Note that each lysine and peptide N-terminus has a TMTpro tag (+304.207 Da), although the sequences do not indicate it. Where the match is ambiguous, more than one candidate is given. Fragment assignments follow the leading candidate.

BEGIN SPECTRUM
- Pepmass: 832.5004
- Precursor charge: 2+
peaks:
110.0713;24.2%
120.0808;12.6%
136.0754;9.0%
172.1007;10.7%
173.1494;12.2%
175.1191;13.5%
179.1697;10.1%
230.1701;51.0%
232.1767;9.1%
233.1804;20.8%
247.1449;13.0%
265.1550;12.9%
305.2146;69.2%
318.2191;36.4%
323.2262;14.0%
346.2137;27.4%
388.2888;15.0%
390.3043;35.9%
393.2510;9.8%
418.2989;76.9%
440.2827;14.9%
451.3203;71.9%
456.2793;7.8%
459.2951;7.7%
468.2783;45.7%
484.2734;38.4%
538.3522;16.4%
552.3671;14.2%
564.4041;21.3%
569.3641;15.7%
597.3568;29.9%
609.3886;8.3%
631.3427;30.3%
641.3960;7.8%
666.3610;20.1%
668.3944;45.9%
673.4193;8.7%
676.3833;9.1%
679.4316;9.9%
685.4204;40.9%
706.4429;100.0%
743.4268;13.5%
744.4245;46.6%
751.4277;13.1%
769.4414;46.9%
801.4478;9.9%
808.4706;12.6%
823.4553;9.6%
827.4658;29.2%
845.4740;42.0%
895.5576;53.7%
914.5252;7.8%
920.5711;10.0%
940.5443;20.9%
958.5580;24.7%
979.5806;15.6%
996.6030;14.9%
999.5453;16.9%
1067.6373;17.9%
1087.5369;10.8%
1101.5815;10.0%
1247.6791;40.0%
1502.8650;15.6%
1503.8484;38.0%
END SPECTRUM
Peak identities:
  451.32 y1 +K
  552.37 y2 +T
  609.39 y3 +G
  706.44 y4 +P
  920.57 y6 +TL
  468.28 b1 +Y
  631.34 b2 +Y
  744.42 b3 +L
  845.47 b4 +T
  958.56 b5 +L
  827.47 b4-H2O
  940.54 b5-H2O
  440.28 a1
  136.08 immonium Y
  305.21 intact tag
Best match: YYLTLPGTK (confident)
Elemental formula: C67[13C]14H128N12[15N]4O20
Mass error: +1.2 ppm
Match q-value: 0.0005
Organism: Mus musculus
Observed mass: 1662.986 Da
Stretches of unproven order: none

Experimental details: This one is from Mus musculus. Experimental condition: strain: C57BL/6J; genotype: wild type; mixed in run: ages 6, 15, 24 and 30 months. Enzyme: trypsin. Run on Orbitrap Fusion Lumos.